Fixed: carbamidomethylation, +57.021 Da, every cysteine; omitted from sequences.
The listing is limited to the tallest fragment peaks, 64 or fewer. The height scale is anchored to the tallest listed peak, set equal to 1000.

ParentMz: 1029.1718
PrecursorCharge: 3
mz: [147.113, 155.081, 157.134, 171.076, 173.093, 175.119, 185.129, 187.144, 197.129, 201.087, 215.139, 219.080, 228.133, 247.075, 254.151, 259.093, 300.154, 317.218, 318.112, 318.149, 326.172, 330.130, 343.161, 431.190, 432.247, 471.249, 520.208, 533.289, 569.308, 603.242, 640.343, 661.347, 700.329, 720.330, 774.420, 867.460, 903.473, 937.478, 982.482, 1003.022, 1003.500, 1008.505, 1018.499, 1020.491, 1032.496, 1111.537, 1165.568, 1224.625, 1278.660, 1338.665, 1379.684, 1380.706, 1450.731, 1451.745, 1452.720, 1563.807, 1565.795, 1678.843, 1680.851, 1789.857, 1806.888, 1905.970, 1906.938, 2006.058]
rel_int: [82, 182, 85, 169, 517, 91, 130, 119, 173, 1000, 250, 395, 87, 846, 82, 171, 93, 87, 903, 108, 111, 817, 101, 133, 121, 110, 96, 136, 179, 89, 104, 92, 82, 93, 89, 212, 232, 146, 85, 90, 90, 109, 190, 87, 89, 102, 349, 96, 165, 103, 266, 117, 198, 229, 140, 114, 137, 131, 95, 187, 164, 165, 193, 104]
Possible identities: {"AEEITSDATYVVQDLATLFDELQKEEK": 0.99}
Modifications: none
Formula: C135H213N31O51
Calculated mass: 3084.5027 Da
Precursor error: -2.9 ppm
Matched intensity: 51%
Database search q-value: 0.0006
Protein's organism: Cricetulus griseus
Measured neutral mass: 3084.494 Da
Matched peaks: y1 at 147.113; int. LA-CO at 157.134; a2 at 173.093; int. LA at 185.129; int. IT-CO at 187.144; int. IT-H2O at 197.129; b2 at 201.087; int. IT at 215.139; int. VQ at 228.133; int. EE at 259.093; int. DLA at 300.154; b3 at 330.130; int. VQD at 343.161; y4 at 533.289; y5 at 661.347; y7 at 903.473; y17(2+) at 1003.022; y8 at 1018.499; y9 at 1165.568; y10 at 1278.660; y11 at 1379.684; y12 at 1450.731; y12 iso1 at 1451.745; y13 at 1563.807; y14 at 1678.843; b17-H2O at 1789.857; y15 at 1806.888; y16 at 1905.970

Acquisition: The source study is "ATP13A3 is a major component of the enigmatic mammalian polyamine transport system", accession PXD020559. organism=Cricetulus griseus. Sample conditions: strain: CHO cells; material: cells; extract: membrane fraction. Peptides were generated by digestion with trypsin. Measurements were performed with Q Exactive HF as the instrument. Where isotope peaks gave a fragment's charge, it was converted to its singly charged m/z.